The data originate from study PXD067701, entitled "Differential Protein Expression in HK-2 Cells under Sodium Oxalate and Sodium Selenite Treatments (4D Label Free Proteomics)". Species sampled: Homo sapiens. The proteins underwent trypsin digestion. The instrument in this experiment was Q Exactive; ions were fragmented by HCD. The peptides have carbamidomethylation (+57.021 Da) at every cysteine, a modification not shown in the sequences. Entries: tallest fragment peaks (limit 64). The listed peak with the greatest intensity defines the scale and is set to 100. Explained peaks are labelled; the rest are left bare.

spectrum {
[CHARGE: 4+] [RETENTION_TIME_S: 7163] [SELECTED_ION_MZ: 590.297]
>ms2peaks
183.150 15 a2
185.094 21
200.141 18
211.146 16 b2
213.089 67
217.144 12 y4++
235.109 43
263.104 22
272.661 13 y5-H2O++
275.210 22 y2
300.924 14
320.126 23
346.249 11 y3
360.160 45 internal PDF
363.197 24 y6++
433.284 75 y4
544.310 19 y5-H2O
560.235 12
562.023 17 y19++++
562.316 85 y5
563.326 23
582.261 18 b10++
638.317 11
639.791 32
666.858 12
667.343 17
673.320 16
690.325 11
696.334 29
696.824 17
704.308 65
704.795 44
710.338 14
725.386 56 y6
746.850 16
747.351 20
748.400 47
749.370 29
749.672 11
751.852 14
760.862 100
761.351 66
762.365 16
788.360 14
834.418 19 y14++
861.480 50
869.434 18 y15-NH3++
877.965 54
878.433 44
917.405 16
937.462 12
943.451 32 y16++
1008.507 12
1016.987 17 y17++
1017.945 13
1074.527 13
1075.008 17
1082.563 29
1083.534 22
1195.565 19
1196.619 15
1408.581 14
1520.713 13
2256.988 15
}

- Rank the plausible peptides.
  IPDFMSFTSHIDELYESAKK
Match probability: 99%